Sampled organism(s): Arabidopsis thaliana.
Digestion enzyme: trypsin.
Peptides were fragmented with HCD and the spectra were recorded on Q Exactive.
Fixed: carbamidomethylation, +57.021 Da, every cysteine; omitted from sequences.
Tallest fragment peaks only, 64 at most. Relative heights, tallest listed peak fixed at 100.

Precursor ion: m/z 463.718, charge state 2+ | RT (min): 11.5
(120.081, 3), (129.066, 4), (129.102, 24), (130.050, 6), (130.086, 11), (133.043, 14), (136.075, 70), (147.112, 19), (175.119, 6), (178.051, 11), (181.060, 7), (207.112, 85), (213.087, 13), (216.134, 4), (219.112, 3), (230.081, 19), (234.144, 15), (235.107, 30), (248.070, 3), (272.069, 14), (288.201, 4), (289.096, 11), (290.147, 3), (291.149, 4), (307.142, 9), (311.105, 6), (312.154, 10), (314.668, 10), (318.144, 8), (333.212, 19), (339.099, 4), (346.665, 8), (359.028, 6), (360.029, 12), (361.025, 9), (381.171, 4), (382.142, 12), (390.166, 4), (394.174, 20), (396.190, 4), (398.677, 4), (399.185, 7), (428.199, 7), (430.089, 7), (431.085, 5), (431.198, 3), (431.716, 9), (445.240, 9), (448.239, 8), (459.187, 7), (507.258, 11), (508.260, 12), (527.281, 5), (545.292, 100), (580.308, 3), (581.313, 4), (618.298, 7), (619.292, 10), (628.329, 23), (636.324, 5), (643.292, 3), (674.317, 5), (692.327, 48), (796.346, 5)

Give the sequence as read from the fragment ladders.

The precursor, m/z 463.718 with charge state 2+, has neutral mass 925.421 Da.

y ladder, read from the C-terminal end, beginning with water plus a proton (19.018):
y1 147.112: +128.094 = K
y2 234.144: +87.032 = S
y3 333.212: +99.068 = V
y4 448.239: +115.027 = D
y5 545.292: +97.053 = P
y6 692.327: +147.035 = M(+15.99)
Step from the final y ion to the whole peptide (MH+): 234.10 = perhaps A + Y, or F + S, or H + P (order unknown)

Reading the b ions from the N-terminus, with a proton (1.007) as the start:
b2 235.107: +234.100 = perhaps A + Y, or F + S, or H + P (order unknown)
b3 382.142: +147.035 = M(+15.99)

These steps get as far as [gap 234.100]M[+15.9949]PDVSK, leaving the gaps open.

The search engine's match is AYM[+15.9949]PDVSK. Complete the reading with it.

Gap 234.100 -> AY (234.100)
Calculated mass 925.422 Da; observed 925.421 Da.

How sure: almost certain
What each peak is: 147.112 is y1+ +K, 234.144 is y2+ +S, 333.212 is y3+ +V, 448.239 is y4+ +D, 545.292 is y5+ +P, 692.327 is y6+ +M[+15.9949], 346.665 is y6++, 428.199 is y7++ +Y, 235.107 is b2+ +AY, 382.142 is b3+ +M[+15.9949], 129.102 is y1-H2O+, 130.086 is y1-NH3+, 216.134 is y2-H2O+, 527.281 is y5-H2O+, 628.329 is y6-CH4SO+, 674.317 is y6-H2O+, 314.668 is y6-CH4SO++, 318.144 is b3-CH4SO+, 207.112 is a2+, 431.716 is precursor-CH4SO++, 213.087 is PD internal, 311.105 is YM[+15.9949] internal, 312.154 is PDV internal, 399.185 is PDVS internal, 459.187 is M[+15.9949]PDV internal, 136.075 is Imm-Y